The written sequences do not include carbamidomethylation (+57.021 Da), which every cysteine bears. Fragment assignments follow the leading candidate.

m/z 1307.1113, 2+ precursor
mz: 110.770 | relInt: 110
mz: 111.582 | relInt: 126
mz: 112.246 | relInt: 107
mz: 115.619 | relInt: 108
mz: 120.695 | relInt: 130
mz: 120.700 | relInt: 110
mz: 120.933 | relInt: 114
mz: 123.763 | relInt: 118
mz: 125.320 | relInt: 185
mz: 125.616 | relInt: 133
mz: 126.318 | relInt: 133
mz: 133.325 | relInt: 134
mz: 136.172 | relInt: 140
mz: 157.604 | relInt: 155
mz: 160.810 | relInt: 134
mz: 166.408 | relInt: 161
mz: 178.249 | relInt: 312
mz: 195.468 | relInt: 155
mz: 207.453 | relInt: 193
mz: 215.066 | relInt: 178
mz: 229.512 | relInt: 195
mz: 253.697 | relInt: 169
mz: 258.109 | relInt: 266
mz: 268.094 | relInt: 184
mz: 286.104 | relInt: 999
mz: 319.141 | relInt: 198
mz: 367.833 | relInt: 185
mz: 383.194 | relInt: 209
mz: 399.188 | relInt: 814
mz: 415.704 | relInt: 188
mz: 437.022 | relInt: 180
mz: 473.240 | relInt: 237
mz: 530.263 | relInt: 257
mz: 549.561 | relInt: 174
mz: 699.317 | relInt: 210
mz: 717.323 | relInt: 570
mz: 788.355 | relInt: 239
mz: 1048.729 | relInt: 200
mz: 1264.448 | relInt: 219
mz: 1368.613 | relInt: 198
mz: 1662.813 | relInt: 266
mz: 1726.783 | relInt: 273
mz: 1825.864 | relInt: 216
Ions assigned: 215.066 (b2) | 258.109 (a3) | 268.094 (b3-18) | 286.104 (b3) | 319.141 (int FNG) | 399.188 (b4) | 473.240 (y3) | 699.317 (b7-18) | 717.323 (b7) | 788.355 (b8) | 1368.613 (y10) | 1726.783 (y14) | 1825.864 (y15)
Match: [+42.0106]-DGAIFNGAVGSTLYVDEM[+15.9949]ELYYK (weak, 40%)

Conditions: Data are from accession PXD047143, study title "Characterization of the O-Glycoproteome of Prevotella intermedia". The sample was prepared from Prevotella intermedia ATCC 25611 = DSM 20706. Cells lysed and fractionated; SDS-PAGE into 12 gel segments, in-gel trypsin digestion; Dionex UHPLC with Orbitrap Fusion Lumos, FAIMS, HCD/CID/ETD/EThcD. Recorded for this sample: strain: ATCC 25611. Peptides were produced with trypsin as the protease. Source instrument: Orbitrap Fusion Lumos.